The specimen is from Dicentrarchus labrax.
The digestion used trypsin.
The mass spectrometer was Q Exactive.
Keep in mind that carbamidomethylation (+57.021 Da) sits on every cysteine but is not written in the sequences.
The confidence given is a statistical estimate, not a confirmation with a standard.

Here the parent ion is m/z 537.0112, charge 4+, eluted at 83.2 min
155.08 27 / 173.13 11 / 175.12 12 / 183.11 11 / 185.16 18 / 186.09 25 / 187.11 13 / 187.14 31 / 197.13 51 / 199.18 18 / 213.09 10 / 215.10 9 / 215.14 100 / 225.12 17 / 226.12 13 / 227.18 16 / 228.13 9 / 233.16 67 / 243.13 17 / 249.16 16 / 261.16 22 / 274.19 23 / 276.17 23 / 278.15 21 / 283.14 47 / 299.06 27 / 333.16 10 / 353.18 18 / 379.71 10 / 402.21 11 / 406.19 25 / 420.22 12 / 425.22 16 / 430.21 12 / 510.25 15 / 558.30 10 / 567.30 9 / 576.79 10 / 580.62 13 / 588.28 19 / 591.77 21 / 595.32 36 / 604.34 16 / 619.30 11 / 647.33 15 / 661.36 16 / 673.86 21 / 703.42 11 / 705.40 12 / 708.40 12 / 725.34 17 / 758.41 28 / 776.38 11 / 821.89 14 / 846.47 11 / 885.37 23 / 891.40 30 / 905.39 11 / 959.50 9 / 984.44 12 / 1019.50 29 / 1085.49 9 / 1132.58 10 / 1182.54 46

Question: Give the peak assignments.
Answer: 278.15 y2 +MK; 425.22 y3 +F; 588.28 y4 +Y; 725.34 y5 +H; 885.37 y6 +C; 984.44 y7 +V; 1085.49 y8 +T; 1182.54 y9 +P; 591.77 y9^2+; 821.89 y13^2+; 580.62 y14^3+ +P; 243.13 b2 +EL; 406.19 b3 +Y; 225.12 b2-18; 215.14 a2; 283.14 int PGQ; 333.16 int GQF; 430.21 int PGQF; 558.30 int PGQFK

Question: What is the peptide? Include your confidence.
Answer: ELYPGQFKPTVCHYFMK (99%)
Apparently also in the isolation window: GNHAVLLFPGALGSTR (3+), giving 175.12 y1; 420.22 y4; 604.34 y6; 661.36 y7; 705.40 b7; 758.41 y8